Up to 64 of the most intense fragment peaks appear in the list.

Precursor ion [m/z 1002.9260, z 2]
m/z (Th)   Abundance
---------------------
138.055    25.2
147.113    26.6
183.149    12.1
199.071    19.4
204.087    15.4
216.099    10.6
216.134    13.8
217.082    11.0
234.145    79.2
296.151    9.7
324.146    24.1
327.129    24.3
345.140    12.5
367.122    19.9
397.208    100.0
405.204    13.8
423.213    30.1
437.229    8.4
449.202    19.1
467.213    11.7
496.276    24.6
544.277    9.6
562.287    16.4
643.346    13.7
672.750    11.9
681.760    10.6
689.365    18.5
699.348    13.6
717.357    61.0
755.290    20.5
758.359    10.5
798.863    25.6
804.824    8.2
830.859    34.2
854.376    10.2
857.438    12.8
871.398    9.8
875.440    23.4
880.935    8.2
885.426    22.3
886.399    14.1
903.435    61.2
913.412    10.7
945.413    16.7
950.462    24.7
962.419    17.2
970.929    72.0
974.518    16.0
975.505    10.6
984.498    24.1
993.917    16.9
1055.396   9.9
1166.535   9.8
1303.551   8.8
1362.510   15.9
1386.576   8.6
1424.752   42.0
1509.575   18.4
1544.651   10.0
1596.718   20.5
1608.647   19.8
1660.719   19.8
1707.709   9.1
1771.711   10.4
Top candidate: no reliable match
Neutral mass: 2003.837 Da

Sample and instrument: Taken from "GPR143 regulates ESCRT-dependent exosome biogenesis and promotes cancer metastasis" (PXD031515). The sample is from Homo sapiens. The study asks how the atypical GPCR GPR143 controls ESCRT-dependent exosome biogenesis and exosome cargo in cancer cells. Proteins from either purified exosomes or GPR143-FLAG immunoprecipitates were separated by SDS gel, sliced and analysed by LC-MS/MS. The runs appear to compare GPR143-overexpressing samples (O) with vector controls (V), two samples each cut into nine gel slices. Instrument: Q Exactive.